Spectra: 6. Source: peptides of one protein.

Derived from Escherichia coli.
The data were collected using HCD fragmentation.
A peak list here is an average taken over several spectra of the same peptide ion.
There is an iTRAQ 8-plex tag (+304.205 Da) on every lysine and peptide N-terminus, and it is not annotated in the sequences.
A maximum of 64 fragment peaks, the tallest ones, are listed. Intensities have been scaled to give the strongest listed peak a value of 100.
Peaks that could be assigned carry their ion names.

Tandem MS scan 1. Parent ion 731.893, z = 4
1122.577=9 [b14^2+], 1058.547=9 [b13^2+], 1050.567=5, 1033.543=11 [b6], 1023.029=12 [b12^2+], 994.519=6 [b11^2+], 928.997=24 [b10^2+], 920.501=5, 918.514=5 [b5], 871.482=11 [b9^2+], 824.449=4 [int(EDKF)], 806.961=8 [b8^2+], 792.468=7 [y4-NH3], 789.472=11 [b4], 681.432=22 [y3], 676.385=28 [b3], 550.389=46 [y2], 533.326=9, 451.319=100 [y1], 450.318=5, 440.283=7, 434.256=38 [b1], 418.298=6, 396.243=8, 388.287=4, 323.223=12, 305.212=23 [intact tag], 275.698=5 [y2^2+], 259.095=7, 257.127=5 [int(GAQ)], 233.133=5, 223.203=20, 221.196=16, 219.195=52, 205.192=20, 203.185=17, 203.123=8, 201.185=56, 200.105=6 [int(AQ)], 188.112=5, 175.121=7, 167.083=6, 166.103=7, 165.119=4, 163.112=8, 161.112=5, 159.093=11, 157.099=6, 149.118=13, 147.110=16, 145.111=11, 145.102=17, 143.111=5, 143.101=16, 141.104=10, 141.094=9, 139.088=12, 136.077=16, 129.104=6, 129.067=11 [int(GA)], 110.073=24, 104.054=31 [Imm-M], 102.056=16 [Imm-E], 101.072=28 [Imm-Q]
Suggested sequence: EIELEDKFEN[Deamidated]MGAQMVK - 0.99

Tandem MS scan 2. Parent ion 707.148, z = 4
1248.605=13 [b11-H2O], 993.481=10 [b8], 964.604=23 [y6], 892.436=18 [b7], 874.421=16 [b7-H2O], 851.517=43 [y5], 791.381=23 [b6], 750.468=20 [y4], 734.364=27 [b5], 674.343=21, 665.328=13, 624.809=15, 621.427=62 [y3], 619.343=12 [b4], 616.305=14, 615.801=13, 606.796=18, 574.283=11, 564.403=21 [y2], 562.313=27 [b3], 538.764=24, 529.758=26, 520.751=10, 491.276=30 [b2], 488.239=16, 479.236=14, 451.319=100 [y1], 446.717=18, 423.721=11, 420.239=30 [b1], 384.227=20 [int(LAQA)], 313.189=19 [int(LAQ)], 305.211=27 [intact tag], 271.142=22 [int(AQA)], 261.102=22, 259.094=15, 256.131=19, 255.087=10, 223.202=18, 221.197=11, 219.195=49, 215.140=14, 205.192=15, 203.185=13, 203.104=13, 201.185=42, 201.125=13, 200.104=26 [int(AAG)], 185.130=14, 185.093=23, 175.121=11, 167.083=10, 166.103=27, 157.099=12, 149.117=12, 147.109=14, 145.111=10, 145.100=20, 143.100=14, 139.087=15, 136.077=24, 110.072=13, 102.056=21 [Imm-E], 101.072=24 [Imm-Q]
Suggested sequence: DAAGDGTTTATVLAQAIITEGLK - 0.99

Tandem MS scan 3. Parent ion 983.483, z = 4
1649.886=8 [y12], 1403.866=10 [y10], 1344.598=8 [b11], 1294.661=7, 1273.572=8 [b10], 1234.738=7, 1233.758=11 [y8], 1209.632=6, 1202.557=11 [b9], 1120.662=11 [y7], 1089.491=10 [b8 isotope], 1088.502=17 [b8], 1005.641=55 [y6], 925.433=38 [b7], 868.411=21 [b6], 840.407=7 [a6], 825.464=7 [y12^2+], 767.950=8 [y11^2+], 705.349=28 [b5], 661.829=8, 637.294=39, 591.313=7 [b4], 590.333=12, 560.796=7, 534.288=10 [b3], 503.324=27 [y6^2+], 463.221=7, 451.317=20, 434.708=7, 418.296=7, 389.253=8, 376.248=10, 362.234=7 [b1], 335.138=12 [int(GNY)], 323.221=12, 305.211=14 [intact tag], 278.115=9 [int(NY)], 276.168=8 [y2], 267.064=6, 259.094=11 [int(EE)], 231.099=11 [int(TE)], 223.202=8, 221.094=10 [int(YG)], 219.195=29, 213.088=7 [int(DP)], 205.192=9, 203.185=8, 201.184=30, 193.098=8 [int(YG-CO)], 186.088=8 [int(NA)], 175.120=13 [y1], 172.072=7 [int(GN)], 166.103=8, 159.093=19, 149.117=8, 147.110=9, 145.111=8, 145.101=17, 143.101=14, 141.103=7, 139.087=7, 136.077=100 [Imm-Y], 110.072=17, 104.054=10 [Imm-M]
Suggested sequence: GGDGNYGYNAATEEYGNMIDMGILDPTKVTR - 0.99

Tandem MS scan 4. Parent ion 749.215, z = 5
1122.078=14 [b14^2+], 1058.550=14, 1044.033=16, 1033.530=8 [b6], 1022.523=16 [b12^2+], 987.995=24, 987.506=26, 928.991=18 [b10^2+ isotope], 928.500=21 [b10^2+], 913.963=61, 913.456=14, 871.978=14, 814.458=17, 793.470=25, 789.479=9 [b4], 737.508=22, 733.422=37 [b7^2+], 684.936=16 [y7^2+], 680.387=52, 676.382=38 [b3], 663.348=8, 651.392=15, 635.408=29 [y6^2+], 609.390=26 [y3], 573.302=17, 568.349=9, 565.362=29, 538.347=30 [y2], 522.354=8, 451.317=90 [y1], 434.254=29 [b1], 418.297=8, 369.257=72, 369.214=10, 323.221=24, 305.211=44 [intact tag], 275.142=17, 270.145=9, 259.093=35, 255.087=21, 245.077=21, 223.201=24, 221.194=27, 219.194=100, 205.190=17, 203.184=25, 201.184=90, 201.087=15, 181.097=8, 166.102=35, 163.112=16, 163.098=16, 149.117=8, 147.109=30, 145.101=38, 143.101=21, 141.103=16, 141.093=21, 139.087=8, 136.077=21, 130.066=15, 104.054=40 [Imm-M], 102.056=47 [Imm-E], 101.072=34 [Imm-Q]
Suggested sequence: EIELEDKFENMGAQMVKEVASK - 0.99

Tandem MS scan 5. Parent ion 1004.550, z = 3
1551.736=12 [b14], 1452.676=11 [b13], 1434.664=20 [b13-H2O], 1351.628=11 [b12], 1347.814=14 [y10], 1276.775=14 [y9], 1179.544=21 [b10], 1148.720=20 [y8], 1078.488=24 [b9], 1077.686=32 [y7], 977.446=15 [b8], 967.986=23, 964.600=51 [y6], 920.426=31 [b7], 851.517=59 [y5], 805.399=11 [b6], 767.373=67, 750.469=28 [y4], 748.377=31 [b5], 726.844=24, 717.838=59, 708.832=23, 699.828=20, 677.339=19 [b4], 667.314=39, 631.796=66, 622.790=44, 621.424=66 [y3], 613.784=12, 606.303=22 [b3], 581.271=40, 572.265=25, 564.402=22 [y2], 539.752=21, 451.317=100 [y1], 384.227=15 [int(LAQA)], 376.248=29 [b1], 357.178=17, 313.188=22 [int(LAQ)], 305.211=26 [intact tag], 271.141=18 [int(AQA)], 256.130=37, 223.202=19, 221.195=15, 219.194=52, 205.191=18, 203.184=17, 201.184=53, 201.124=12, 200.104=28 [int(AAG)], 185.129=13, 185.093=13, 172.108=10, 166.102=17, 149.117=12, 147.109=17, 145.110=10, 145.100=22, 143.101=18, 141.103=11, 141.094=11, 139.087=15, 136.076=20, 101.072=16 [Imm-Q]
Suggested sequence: AN[Deamidated]DAAGDGTTTATVLAQAIITEGLK - 0.99

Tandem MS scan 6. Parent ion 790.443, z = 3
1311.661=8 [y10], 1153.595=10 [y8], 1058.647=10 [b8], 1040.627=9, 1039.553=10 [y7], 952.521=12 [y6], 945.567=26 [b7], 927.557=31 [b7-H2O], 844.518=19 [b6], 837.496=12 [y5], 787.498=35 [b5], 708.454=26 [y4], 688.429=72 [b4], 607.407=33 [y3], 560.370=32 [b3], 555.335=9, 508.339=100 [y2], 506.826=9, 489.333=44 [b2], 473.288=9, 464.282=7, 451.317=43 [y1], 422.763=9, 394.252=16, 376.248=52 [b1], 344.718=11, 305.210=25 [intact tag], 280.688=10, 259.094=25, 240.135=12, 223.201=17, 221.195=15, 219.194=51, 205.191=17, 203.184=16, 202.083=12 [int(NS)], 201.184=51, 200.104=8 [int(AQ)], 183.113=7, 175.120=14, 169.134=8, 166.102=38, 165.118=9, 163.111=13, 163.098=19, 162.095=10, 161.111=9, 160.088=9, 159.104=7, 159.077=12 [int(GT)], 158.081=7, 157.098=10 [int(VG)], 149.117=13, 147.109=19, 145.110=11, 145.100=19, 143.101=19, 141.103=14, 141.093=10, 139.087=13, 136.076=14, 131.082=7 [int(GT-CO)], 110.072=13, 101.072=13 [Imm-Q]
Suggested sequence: AIAQVGTISANSDETVGK - 0.99

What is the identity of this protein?
Chaperonin GroEL (groEL, P0A6F5).

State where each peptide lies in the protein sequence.
EIELEDKFENMGAQMVK (59-75), EIELEDKFENMGAQMVKEVASK (59-80), ANDAAGDGTTTATVLAQAIITEGLK (81-105), DAAGDGTTTATVLAQAIITEGLK (83-105), AIAQVGTISANSDETVGK (143-160), GGDGNYGYNAATEEYGNMIDMGILDPTKVTR (471-501).

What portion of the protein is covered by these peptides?
They account for 96 of the protein's 548 residues (18%).